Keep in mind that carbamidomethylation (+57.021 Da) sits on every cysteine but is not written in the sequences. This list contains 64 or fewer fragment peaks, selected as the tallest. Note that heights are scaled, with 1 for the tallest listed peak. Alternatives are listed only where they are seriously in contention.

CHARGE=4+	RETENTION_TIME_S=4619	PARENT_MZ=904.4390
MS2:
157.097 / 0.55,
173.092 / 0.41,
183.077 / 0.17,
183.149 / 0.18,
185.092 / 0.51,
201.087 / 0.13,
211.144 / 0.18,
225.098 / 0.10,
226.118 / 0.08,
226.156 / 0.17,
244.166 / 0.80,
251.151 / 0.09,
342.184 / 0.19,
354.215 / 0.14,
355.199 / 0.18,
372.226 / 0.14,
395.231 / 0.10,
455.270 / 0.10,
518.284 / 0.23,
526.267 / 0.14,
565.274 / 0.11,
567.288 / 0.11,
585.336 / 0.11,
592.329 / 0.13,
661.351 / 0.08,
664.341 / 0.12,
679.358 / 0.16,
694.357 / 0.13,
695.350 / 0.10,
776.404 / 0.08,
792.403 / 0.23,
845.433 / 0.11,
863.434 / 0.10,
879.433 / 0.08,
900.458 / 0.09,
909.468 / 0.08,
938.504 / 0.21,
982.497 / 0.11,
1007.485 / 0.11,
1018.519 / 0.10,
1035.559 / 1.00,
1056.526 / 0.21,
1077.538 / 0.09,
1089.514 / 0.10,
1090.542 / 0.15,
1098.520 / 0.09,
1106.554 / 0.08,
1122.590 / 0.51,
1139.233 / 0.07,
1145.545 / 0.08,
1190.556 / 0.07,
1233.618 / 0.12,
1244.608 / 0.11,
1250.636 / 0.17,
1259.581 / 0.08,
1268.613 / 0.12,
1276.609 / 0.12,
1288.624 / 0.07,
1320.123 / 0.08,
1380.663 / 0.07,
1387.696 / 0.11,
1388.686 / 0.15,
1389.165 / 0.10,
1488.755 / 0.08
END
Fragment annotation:
m/z 244.166: y2
m/z 372.226: y3
m/z 585.336: y5
m/z 938.504: y8
m/z 1035.559: y9
m/z 518.284: y9++
m/z 1122.590: y10
m/z 1250.636: y11
m/z 1387.696: y12
m/z 694.357: y12++
m/z 1488.755: y13
m/z 982.497: y17++
m/z 1090.542: y19++
m/z 1268.613: y22++
m/z 1380.663: y24++
m/z 1007.485: y26+++
m/z 1077.538: y28+++
m/z 1106.554: y29+++
m/z 201.087: b2
m/z 226.156: y2-H2O
m/z 354.215: y3-H2O
m/z 355.199: y3-NH3
m/z 1233.618: y11-NH3
m/z 900.458: y16-NH3++
m/z 183.077: b2-H2O
m/z 173.092: a2
m/z 157.097: int PS-CO
m/z 183.149: int PL-CO
m/z 185.092: int PS
m/z 211.144: int PL
m/z 225.098: int HS
m/z 226.118: int PQ
m/z 251.151: int IH
m/z 395.231: int PSPL
m/z 565.274: int PPQQN
m/z 567.288: int PQQNV
m/z 664.341: int PPQQNV
m/z 695.350: int PLM(ox)IHS
Hits:
* EAPSPLM(ox)IHSPQMSQ(deam)FQSLTHQSPPQQNVQPK 0.35
* EAPSPLMIHSPQM(ox)SQ(deam)FQSLTHQSPPQQNVQPK 0.30
* EAPSPLMIHSPQM(ox)SQFQ(deam)SLTHQSPPQQNVQPK 0.20
Positional isomers that this scan does not fully resolve.
Protein match: Bromodomain-containing protein 4 (BRD4, O60885) | Protein positions: 1061-1092 | Protein's organism: Homo sapiens | Neutral mass: 3613.727 Da

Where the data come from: The biological source of the sample is Homo sapiens. Sample details: strain: HEK293T; material: Myc-BRD4 immunoprecipitate gel band; genotype: overexpression of Myc-BRD4. The peptides result from digestion with trypsin. Fragmentation: HCD; instrument: Orbitrap Fusion Lumos.